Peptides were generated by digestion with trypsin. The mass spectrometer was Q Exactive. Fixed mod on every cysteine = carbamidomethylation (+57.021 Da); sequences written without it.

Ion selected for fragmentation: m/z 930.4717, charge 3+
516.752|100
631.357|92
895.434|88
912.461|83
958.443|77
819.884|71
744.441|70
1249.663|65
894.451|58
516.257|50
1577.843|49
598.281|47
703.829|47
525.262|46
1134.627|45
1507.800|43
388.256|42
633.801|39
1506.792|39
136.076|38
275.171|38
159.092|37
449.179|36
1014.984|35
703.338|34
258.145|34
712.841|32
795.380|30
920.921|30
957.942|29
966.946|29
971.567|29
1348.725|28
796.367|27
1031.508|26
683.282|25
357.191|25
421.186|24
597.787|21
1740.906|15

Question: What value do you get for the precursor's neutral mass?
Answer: (m/z − 1.00728) × 3 = 2788.393 Da.

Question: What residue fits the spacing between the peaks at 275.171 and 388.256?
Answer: The separation is 113.085, consistent with leucine or isoleucine (L/I) at residue mass 113.084.

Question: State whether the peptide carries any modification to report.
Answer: Nope.

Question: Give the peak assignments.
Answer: [(136.076, "imm(Y)"), (159.092, "imm(W)"), (258.145, "y(2)-NH3"), (275.171, "y(2)"), (357.191, "int(LGW)"), (388.256, "y(3)"), (449.179, "b(4)-NH3"), (516.257, "b(9)-H2O(2+)"), (516.752, "b(9)-NH3(2+)"), (525.262, "b(9)(2+)"), (597.787, "b(10)-H2O(2+)"), (598.281, "b(10)-NH3(2+)"), (631.357, "y(5)"), (633.801, "b(11)-NH3(2+)"), (683.282, "b(6)-NH3"), (712.841, "b(13)-NH3(2+)"), (744.441, "y(6)"), (795.380, "b(7)-H2O"), (796.367, "b(7)-NH3"), (819.884, "b(15)-NH3(2+)"), (894.451, "b(8)-H2O"), (895.434, "b(8)-NH3"), (912.461, "b(8)"), (957.942, "b(17)-H2O(2+)"), (958.443, "b(17)-NH3(2+)"), (966.946, "b(17)(2+)"), (971.567, "y(8)"), (1014.984, "b(18)-NH3(2+)"), (1031.508, "b(9)-H2O"), (1134.627, "y(9)"), (1249.663, "y(10)"), (1348.725, "y(11)"), (1506.792, "y(13)"), (1507.800, "y(13) iso1"), (1577.843, "y(14)"), (1740.906, "y(15)")]

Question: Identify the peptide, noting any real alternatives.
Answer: QEAHFSLVHYAGTVDYNILGWLQK (99%)

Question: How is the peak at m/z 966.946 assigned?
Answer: m/z 966.946 is assigned as b(17)(2+), that is, the first 17 residues (QEAHFSLVHYAGTVDYN), charge 2+.

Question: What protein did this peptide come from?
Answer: Myosin-7 (Myh7, Q91Z83), residues 573 to 596.